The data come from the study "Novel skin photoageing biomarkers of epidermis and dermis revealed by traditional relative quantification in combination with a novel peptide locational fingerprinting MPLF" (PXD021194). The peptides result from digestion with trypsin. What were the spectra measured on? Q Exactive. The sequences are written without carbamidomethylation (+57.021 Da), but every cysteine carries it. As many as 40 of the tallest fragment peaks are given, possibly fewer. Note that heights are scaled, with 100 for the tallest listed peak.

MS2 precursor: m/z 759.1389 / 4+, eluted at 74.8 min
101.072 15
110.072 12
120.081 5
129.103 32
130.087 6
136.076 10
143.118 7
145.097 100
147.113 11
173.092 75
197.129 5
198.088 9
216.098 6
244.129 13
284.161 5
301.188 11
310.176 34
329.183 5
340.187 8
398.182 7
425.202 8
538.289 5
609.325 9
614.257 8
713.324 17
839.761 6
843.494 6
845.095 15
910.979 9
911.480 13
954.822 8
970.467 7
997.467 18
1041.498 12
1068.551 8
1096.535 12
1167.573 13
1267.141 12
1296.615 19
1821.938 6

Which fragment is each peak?
- imm H, 110.072
- y1-H2O, 129.103
- y1-NH3, 130.087
- imm Y, 136.076
- a2, 145.097
- y1, 147.113
- b2, 173.092
- int. VP, 197.129
- int. ASG-H2O, 198.088
- int. ASG, 216.098
- b3, 244.129
- int. PVS, 284.161
- y2, 310.176
- int. KEA, 329.183
- int. PYH, 398.182
- y3, 425.202
- y4, 538.289
- y5, 609.325
- int. PYHSE, 614.257
- int. PYHSEV, 713.324
- y22+++, 845.095
- y16++, 910.979
- y16++ isotope, 911.480
- y8, 997.467
- y19++, 1068.551
- y9, 1096.535
- y10, 1167.573
- y22++, 1267.141
- y11, 1296.615

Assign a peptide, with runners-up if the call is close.
#1 TAASGIPYHSEVPVSLKEAVCEVALDYK 99%

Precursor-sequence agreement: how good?
m/z calculated: 759.1364. Resulting error: +3.3 ppm.

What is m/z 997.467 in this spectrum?
Assignment for m/z 997.467: y8, i.e. the last 8 residues (CEVALDYK), charge 1+.

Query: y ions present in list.
y1, y2, y3, y4, y5, y8, y9, y10, y11, y16, y19 and y22.

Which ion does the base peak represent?
That peak, m/z 145.097, is a2: the first 2 residues (TA), charge 1+, minus CO.